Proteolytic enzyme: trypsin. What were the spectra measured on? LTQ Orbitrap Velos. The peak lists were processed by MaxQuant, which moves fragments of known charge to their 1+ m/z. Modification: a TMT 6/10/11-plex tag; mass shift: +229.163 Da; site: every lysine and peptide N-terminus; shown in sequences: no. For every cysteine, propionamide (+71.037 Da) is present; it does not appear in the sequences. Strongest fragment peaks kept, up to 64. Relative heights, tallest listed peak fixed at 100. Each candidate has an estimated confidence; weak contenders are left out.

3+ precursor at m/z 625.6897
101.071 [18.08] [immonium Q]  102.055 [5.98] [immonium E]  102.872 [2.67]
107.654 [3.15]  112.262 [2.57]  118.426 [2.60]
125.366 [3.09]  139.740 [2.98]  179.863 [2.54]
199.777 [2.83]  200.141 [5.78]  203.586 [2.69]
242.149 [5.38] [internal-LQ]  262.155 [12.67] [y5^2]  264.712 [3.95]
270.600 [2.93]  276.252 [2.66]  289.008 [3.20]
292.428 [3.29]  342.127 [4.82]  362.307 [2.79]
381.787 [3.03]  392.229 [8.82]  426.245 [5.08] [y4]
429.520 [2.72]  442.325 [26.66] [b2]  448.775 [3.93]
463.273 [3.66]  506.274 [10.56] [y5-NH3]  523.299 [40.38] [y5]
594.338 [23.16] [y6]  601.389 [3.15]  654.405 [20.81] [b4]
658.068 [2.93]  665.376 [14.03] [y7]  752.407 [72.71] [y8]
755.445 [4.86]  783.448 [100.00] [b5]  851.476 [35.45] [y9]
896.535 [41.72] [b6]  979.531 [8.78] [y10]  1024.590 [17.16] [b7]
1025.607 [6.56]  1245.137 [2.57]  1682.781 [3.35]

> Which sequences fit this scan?
VLPDELQVSAAPPGPR
Assignment confidence: 0.99

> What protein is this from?
Immunoglobulin superfamily member 8 (Igsf8, Q8R366), residues 146 to 161.